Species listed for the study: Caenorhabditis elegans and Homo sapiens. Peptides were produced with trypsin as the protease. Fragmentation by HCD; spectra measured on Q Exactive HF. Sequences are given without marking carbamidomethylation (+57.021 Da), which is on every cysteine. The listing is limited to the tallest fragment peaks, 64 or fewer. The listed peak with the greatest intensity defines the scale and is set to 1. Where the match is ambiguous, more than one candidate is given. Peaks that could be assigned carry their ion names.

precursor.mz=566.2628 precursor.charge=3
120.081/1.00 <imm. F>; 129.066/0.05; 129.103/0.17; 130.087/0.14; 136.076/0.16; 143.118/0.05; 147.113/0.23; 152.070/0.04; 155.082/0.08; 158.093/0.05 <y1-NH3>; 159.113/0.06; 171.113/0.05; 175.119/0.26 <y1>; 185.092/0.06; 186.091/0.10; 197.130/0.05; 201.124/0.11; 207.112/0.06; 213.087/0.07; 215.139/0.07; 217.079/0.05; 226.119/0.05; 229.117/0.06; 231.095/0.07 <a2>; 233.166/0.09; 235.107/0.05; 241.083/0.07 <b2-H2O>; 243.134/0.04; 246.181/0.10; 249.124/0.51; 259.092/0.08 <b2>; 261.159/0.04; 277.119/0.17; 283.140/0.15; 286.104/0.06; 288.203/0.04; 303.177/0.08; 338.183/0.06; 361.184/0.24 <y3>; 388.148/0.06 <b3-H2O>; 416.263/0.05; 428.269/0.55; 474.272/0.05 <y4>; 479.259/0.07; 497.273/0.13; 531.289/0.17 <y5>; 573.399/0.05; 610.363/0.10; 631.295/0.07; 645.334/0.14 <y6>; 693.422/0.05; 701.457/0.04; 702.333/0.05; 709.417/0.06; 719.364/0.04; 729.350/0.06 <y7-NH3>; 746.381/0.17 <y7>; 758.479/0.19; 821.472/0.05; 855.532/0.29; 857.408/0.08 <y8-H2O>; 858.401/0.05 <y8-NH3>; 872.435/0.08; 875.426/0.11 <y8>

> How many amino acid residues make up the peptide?
Number of residues: 15.

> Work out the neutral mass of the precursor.
Multiplying (m/z − 1.00728) by 3 gives a neutral mass of 1695.767 Da.

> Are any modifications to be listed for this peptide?
Nope.

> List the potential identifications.
EEFSSEIETNGLGER
Match probability: 0.99
Lower-ranked matches: none
Apparently also in the isolation window: FEPGQTLIVK (2+, m/z 566.33): 147.113 is y1, 246.181 is y2, 277.119 is b2, 573.399 is y5, 701.457 is y6, 758.479 is y7, 855.532 is y8